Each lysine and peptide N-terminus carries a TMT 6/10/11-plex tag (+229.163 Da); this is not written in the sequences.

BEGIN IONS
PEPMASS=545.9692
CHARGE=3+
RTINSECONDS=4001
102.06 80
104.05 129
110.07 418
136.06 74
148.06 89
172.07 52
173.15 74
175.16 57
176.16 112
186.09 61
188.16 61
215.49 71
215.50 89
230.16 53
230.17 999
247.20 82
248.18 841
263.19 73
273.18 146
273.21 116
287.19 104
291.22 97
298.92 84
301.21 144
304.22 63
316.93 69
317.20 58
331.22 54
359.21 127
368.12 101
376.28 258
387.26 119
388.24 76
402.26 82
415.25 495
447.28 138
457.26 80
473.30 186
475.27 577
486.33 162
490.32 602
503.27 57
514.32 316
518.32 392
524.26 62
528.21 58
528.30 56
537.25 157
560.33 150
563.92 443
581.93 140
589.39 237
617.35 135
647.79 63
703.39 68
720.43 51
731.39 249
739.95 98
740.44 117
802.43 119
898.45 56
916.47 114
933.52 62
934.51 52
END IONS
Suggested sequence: ATASGNANMVNK - 99%
Monoisotopic mass: 1634.8816 Da | Precursor mass error: +2.6 ppm | Explained intensity: 34% | Protein: Coatomer subunit beta' (COPB2, P35606) | Position in protein: 703-714 | Organism: Homo sapiens | Precursor neutral mass: 1634.886 Da
Peaks accounted for:
ion	m/z
immonium M	104.05
cleaved tag	230.17
a1	273.21
b1	301.21
y1	376.28
b2	402.26
b3	473.30
y2	490.32
b4	560.33
y3	589.39
b5	617.35
a6	703.39
y4	720.43
b6	731.39
b7	802.43
b8	916.47

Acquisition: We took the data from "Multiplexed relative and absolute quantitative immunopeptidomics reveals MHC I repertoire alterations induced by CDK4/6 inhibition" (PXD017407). The sample was sourced from Homo sapiens. Conditions of this sample: strain: SK-MEL-28; material: cultured cells; extract: MHC class I immunoprecipitated peptides. Digestion: trypsin. The spectra come from Q Exactive HF, and fragmentation was by HCD.